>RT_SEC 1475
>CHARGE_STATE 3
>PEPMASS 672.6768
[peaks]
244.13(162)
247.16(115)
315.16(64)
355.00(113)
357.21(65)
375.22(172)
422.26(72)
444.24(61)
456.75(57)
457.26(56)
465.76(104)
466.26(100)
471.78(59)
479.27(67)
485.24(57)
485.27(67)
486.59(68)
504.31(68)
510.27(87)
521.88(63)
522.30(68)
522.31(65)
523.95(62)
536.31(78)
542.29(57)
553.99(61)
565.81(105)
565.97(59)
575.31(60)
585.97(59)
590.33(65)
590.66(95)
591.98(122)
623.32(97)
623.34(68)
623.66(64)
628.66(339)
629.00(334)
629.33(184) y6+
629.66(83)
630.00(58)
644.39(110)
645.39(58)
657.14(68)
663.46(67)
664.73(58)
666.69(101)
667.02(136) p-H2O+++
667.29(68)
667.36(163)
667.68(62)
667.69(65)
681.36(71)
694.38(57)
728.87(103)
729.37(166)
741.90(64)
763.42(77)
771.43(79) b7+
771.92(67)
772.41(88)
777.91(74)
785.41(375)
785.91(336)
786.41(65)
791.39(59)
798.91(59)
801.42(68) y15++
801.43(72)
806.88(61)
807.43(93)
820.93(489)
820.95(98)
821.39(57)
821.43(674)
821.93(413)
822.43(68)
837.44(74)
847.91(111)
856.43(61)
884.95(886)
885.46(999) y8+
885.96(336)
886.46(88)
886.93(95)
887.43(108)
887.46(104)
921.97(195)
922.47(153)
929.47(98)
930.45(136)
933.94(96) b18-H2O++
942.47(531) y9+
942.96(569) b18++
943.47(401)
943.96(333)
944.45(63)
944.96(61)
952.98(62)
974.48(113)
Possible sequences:
1) DLDARVTDSTGQQVVGELL (prob. 0.99)
Mods: none; Molecular formula: C84H142N24O33; Calculated monoisotopic mass: 2015.0171 Da; Mass error: -4.2 ppm; Intensity explained: 19%; Bond coverage: 6 of 18; Protein: WD repeat-containing protein 35 (WDR35, Q9P2L0); Organism: Homo sapiens; Precursor neutral mass: 2015.009 Da

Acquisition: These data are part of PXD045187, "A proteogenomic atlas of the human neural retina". Sample source (organism): Homo sapiens. Sample details: material: neural retina; clinical group: healthy (no visual impairment). The peptides result from digestion with chymotrypsin. The data come from timsTOF Pro 2. Low-resolution MS/MS; allow 0.5 m/z on fragment masses.